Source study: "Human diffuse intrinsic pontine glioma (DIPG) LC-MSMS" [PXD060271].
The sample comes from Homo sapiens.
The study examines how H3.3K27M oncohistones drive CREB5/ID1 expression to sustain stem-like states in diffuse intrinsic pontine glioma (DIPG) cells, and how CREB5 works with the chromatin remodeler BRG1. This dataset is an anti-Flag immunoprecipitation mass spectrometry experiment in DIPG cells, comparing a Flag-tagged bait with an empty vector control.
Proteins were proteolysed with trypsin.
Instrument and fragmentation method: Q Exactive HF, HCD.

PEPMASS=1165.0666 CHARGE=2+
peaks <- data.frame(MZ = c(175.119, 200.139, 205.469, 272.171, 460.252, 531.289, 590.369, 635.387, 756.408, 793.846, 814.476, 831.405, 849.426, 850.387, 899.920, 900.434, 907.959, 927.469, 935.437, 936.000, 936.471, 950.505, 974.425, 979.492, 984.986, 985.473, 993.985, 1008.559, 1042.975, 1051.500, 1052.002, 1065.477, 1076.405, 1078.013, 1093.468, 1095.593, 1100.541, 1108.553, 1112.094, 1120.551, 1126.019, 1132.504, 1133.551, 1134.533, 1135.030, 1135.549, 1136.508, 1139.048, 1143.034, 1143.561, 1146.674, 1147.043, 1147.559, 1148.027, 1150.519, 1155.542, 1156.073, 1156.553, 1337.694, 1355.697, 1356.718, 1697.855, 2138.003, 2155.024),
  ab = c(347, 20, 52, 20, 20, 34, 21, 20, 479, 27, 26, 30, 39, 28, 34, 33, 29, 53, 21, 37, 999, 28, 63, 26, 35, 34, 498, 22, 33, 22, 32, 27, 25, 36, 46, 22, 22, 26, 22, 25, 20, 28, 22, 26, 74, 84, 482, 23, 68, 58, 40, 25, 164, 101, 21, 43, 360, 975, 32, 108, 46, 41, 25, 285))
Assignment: NIDDGTSDRPYSH[+57.0215]ALVAGIDR 90%
Mods: carbamidomethylation on H13 | Elemental formula: C97H153N31O36 | Matched intensity: 65% | Bond coverage: 14 of 20 | Protein: Large ribosomal subunit protein eL27 (RPL27, P61353) | Residues: 28-48 | Neutral mass: 2328.119 Da
Peak labels:
175.119,y1
200.139,a2
460.252,y4
531.289,y5
756.408,y13^2+
793.846,b14^2+
814.476,y8
850.387,b15^2+
899.920,b16^2+
907.959,y16^2+
927.469,y17-H2O^2+
935.437,b17^2+
936.471,y17^2+
974.425,b9
984.986,y18-H2O^2+
985.473,y18-NH3^2+
993.985,y18^2+
1008.559,y9
1051.500,y19^2+
1052.002,y19^2+ M+1
1078.013,b20^2+
1095.593,y10
1156.553,precursor-NH3^2+
1337.694,y12-H2O
1355.697,y12
2155.024,b20